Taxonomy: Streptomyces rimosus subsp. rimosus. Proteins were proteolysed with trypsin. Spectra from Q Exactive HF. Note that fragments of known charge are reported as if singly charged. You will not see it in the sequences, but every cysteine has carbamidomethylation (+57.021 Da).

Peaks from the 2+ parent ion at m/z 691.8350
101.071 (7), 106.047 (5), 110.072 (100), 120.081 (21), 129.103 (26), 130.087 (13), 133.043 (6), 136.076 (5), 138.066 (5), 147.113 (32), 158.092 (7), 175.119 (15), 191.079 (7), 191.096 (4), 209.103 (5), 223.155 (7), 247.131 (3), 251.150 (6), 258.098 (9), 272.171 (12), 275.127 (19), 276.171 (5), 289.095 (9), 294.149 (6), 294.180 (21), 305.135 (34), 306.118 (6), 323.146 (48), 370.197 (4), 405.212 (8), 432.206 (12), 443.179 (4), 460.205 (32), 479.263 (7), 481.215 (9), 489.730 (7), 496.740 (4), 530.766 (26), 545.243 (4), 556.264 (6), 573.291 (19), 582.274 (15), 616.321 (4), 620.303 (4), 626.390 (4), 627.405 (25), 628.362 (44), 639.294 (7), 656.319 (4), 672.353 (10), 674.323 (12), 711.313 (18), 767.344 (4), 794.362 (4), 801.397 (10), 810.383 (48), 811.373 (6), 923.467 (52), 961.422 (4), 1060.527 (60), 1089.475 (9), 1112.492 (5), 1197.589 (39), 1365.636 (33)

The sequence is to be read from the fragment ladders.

Converting the precursor at m/z 691.8350 (2+) to neutral mass gives 1381.655 Da.

y ions read from the C-terminal end; the starting point is water plus a proton (19.018):
y1 147.113: +128.095 = K
y2 294.180: +147.067 = F
y4 582.274: +288.094 = a mass that would fit C(+57.02) + Q
y5 711.313: +129.039 = E
y6 810.383: +99.070 = V
y7 923.467: +113.084 = L/I
y8 1060.527: +137.060 = H
y9 1197.589: +137.062 = H
MH+ exceeds the last y ion by 185.07, corresponding to a mass that would fit A + N, or G + Q

b ladder (N-terminus first), start = proton (1.007):
b 323.146: +322.139 = residues not identified by this step
b 460.205: +137.059 = H
b 573.291: +113.086 = L/I
b 672.353: +99.062 = V
b 801.397: +129.044 = E
b 961.422: +160.025 = C(+57.02)
b 1089.475: +128.053 = Q
Taking water and the last b ion from MH+ leaves 275.18 = a mass that would fit F + K

That gives <185.07>HHLVECQFK; these steps do not settle the rest. Read L as L or I.

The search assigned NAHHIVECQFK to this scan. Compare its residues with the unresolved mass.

The gap of 185.07 is NA, calculated 185.080.
Total: 1381.656 Da calculated, 1381.655 Da from the precursor.

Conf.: 99%
Fragment assignments:
* 147.11 = y1
* 294.18 = y2
* 582.27 = y4
* 711.31 = y5
* 810.38 = y6
* 923.47 = y7
* 1060.53 = y8
* 530.77 = y8++
* 1197.59 = y9
* 323.15 = b3
* 460.21 = b4
* 573.29 = b5
* 672.35 = b6
* 801.40 = b7
* 961.42 = b8
* 481.22 = b8++
* 1089.48 = b9
* 545.24 = b9++
* 129.10 = y1-H2O
* 130.09 = y1-NH3
* 276.17 = y2-H2O
* 405.21 = y3-NH3
* 305.14 = b3-H2O
* 306.12 = b3-NH3
* 443.18 = b4-NH3
* 556.26 = b5-NH3
* 158.09 = a2
* 209.10 = internal AH
* 223.16 = internal HI-CO
* 247.13 = internal HH-CO
* 251.15 = internal HI
* 275.13 = internal HH
* 289.10 = internal CQ
* 479.26 = internal HIVE
* 101.07 = imm. Q
* 110.07 = imm. H
* 120.08 = imm. F
* 133.04 = imm. C(cam)